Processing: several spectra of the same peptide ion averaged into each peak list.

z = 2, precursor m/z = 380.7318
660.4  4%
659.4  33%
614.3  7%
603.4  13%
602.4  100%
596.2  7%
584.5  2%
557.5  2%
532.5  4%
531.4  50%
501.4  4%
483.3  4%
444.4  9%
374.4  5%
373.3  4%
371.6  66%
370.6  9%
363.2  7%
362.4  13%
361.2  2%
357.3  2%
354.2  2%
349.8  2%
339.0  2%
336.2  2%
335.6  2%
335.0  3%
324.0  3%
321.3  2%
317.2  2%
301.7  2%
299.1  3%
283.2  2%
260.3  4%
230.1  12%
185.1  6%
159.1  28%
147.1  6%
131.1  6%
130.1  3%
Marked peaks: 147.1 y1; 260.3 y2; 373.3 y3; 444.4 y4; 531.4 y5; 602.4 y6; 659.4 y7; 159.1 b2; 230.1 b3; 317.2 b4; 501.4 b6; 614.3 b7; 130.1 y1-NH3; 299.1 b4-H2O; 483.3 b6-H2O; 131.1 a2; 371.6 precursor-H2O++; 532.5 y5 iso1; 603.4 y6 iso1; 660.4 y7 iso1
Peptide call: TGASALIK
Reliability: very strong, 99%
PTMs: none
Calculated mass: 759.4491 Da
Share of listed intensity explained: 82%
Cleavages seen: 7 of 7
From protein: Intermembrane lipid transfer protein vps1302 (vps1302, O42926)
Residues: 1338-1345
Taxon: Schizosaccharomyces pombe

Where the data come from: Sample source (organism): Schizosaccharomyces pombe. The data were collected using CID fragmentation. Fragment masses are of low resolution, good to about 0.5 m/z.